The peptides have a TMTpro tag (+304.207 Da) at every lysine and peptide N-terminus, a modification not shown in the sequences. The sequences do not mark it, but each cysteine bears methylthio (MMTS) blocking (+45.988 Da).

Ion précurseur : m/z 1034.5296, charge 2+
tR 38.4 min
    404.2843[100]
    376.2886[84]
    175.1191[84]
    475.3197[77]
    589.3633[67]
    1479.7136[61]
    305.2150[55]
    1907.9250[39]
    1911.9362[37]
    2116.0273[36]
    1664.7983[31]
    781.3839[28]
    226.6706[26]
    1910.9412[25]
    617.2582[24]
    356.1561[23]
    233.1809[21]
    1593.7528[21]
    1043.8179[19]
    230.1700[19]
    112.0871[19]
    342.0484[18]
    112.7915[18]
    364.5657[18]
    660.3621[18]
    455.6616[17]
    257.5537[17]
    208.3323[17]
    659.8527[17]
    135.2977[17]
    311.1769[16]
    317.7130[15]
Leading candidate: VANPSGNLTETYVQDR, probability 90%
Modified residues: only the fixed ones; Calculated mass: 2067.0557 Da; Precursor error: -5.4 ppm; Organism: Homo sapiens; Neutral mass: 2067.045 Da; Residues the ladder does not order: P4-E10, T11-D15
Peak labels: {"b1": 404.2843, "a1": 376.2886, "y1": 175.1191, "b2": 475.3197, "b3": 589.3633, "y13": 1479.7136, "tag ion": 305.2150, "y15": 1664.7983, "y6": 781.3839, "int NPSG": 356.1561, "y14": 1593.7528, "imm R-NH3": 112.0871}

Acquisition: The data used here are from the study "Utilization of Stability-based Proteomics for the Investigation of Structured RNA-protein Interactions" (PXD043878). Material from Homo sapiens was analysed. Experimental condition: strain: LNCaP; material: nuclear lysate. Digestion of the proteins employed trypsin. Peptides were fragmented with HCD and the spectra were recorded on Orbitrap Exploris 480.